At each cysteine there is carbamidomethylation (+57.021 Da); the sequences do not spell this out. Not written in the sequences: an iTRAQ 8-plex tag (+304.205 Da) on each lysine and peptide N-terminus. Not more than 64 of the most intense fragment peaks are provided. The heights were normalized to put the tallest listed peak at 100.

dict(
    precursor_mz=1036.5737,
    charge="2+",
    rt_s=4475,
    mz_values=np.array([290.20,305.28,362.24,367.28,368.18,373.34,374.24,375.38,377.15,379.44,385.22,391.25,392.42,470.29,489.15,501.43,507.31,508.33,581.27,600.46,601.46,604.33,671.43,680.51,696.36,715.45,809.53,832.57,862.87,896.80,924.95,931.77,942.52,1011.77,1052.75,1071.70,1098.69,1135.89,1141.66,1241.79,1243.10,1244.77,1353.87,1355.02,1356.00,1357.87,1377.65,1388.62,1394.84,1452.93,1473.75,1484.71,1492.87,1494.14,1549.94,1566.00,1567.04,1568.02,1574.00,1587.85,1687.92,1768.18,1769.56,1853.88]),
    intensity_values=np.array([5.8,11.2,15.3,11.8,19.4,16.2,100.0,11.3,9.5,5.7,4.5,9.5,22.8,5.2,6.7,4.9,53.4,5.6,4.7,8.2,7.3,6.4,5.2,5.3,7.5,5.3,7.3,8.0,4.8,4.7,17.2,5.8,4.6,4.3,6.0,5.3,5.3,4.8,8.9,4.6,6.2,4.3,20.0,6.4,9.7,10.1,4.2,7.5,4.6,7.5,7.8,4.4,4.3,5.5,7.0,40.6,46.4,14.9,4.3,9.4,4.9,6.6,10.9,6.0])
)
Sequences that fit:
- SDPDLVAQNIDVVLNR, high
PTMs: only the fixed ones | Molecular formula: C82[13C]7H150N25[15N]O30 | Calculated monoisotopic mass: 2071.1216 Da | Intensity explained: 37% | Backbone bonds with an ion: 11 of 15 | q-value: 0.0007 | Order not fixed by the main ion series: A7-Q8, V13-R16
Assigned peaks: y4+ 501.43, y5+ 600.46, y6+ 715.45, y8+ 942.52, y10+ 1141.66, y12+ 1353.87, y14+ 1566.00, b1+ 392.42, b2+ 507.31, b3+ 604.33, b5+ 832.57, b9+ 1244.77, b10+ 1357.87, y9-H2O+ 1052.75, b2+ isotope 508.33, y12+ isotope 1355.02, y14+ isotope 1567.04

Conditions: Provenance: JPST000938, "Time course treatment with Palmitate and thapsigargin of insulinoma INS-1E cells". The sample was obtained from Rattus rattus. Conditions of this sample: material: INS-1E insulinoma cells; strain: INS-1E. The peptides result from digestion with trypsin. Instrument = LTQ Orbitrap Velos; fragmentation = CID. MS2 resolution: low (0.5 m/z tolerance).